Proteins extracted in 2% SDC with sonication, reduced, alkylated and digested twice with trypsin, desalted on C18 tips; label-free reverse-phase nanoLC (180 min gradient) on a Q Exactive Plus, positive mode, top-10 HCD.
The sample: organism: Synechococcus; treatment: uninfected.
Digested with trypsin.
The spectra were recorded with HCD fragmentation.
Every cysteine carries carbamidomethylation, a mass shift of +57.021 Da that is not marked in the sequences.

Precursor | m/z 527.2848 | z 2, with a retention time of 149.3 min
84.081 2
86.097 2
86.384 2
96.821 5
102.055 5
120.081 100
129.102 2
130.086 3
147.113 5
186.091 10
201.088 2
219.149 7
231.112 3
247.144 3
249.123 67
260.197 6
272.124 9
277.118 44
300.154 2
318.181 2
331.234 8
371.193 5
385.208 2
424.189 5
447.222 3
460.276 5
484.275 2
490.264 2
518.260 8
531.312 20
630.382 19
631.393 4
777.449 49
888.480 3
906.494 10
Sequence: FEFVAEAIK
Assignment confidence: confident, 99%
Next best: nothing close
Elemental formula: C51H76N10O14 | Calculated mass: 1052.5542 Da | Precursor error: +0.8 ppm | Share of listed intensity explained: 92% | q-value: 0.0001 | Observed mass: 1052.555 Da
What each peak is: 147.113 = y1; 260.197 = y2; 331.234 = y3; 460.276 = y4; 531.312 = y5; 630.382 = y6; 777.449 = y7; 906.494 = y8; 277.118 = b2; 424.189 = b3; 129.102 = y1-H2O; 130.086 = y1-NH3; 888.480 = y8-H2O; 249.123 = a2; 201.088 = AE internal; 219.149 = FV-CO internal; 247.144 = FV internal; 272.124 = AEA internal; 300.154 = VAE internal; 318.181 = FVA internal; 371.193 = VAEA internal; 385.208 = AEAI internal; 447.222 = EFVA internal; 84.081 = imm(K-NH3); 86.097 = imm(L/I); 102.055 = imm(E); 120.081 = imm(F)